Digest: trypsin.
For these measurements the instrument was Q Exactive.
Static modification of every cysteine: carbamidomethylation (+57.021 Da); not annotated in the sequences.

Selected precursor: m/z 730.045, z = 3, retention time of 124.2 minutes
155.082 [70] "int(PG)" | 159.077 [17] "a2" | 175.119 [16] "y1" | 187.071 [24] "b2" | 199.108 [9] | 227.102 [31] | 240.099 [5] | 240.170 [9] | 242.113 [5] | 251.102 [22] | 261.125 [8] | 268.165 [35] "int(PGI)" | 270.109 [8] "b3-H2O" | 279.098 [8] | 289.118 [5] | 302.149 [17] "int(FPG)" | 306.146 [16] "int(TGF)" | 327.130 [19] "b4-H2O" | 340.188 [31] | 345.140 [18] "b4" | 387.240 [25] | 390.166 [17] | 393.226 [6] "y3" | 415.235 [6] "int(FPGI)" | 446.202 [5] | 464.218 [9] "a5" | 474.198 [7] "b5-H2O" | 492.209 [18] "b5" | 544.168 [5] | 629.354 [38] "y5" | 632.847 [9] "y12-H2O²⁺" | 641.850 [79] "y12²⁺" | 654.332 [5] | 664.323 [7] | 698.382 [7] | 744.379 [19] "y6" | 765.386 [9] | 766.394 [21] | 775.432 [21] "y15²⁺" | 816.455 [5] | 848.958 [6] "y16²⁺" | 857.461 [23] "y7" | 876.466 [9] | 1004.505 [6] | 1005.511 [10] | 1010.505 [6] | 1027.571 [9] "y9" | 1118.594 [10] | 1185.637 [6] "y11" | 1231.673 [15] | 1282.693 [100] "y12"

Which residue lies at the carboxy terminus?
Arginine (R).

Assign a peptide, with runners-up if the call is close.
DATGFFPGIPGTGILDHVAFR
Certainty: high, 99%